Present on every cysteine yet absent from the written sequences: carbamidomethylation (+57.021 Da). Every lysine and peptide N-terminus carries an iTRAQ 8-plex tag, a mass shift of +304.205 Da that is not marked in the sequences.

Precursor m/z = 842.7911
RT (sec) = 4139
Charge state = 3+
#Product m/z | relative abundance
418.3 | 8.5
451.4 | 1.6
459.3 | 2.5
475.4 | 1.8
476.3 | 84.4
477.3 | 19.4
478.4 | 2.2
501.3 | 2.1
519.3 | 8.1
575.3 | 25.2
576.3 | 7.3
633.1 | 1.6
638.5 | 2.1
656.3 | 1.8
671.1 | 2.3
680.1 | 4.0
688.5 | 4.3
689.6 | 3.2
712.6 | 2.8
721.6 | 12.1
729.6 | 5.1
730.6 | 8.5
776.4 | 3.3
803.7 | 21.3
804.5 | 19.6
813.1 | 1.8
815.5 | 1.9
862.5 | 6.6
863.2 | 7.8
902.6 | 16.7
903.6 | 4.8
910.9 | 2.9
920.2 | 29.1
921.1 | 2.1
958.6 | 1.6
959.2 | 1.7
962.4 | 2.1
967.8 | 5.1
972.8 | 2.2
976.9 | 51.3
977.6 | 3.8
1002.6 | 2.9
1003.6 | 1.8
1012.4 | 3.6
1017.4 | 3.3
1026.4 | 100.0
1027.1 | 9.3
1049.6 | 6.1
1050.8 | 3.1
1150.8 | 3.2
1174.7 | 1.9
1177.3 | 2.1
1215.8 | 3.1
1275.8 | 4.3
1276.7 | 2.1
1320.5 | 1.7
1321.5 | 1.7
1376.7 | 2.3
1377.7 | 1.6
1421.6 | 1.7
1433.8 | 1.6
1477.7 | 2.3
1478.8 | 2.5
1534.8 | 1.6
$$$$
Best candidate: LTPILCDGTTTFVDLVPGFR
Certainty: secure
Close rivals: none in contention
Monoisotopic mass: 2525.3507 Da; Matched intensity: 74%; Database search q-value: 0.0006; From protein: Centromere/kinetochore protein zw10 homolog (Zw10, Q4V8C2); Protein positions: 561-580; Order not fixed by the main ion series: P3-I4, L5-C6, D7-G8, P17-R20
Peak annotations:
- b1, 418.3
- y4-NH3, 459.3
- y4, 476.3
- y4 iso1, 477.3
- b2-H2O, 501.3
- b2, 519.3
- y5, 575.3
- y5 iso1, 576.3
- y6, 688.5
- b4, 729.6
- b11-H2O^2, 730.6
- b13^2, 862.5
- y8, 902.6
- y8 iso1, 903.6
- b14^2, 920.2
- b15^2, 976.9
- b6, 1002.6
- b6 iso1, 1003.6
- b16^2, 1026.4
- y9, 1049.6
- y9 iso1, 1050.8
- y10, 1150.8
- b8, 1174.7
- b9, 1275.8
- b9 iso1, 1276.7
- b10, 1376.7
- b10 iso1, 1377.7

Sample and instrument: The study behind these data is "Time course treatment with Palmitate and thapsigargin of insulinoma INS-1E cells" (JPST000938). Species: Rattus rattus. The sample: material: INS-1E insulinoma cells; strain: INS-1E. Proteins were cut into peptides with trypsin. Fragmentation was carried out by CID, with LTQ Orbitrap Velos as the instrument. Low-resolution MS/MS; allow 0.5 m/z on fragment masses.